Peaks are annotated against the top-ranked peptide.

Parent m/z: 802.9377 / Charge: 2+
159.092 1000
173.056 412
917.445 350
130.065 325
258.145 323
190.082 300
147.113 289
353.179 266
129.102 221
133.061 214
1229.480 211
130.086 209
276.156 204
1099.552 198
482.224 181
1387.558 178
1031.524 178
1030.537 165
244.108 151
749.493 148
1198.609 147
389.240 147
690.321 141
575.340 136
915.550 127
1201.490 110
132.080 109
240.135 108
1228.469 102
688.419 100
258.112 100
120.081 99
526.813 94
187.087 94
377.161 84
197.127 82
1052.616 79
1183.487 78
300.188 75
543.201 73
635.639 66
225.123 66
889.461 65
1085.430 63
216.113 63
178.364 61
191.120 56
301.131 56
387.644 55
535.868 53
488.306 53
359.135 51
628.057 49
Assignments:
y(1) +K	147.113
y(2) +E	276.156
y(3) +L	389.240
y(4) +V	488.306
y(5) +S	575.340
y(6) +I	688.419
y(8) +NL	915.550
y(9) +H	1052.616
y(9)^2	526.813
b(2) +(pyro)-QL	225.123
b(3) +Q	353.179
b(4) +E	482.224
b(6) +AH	690.321
b(8) +NL	917.445
b(9) +I	1030.537
y(1)-18	129.102
y(1)-17	130.086
y(2)-18	258.145
b(10)-18	1099.552
b(11)-18	1198.609
a(2)	197.127
Suggested sequence: (pyro)-QLQEAHNLISVLEK, probability 99%
Modifications: cyclisation to pyroglutamate on the N-terminus
Elemental formula: C71H117N19O23
Explained intensity: 43%
Backbone bonds with an ion: 11 of 13

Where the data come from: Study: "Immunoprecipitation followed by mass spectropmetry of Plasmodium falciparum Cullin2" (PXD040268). The sample analysed here came from Plasmodium falciparum 3D7. Conditions of this sample: material: asexual blood-stage parasites (saponin-isolated); genotype: PfCullin-2-cDDHA knock-in (HA-tagged); treatment: bait PfCullin-2-HA; extract: anti-HA immunoprecipitate. The proteins were cleaved with trypsin. Fragment spectra were generated by HCD and measured on Q Exactive HF.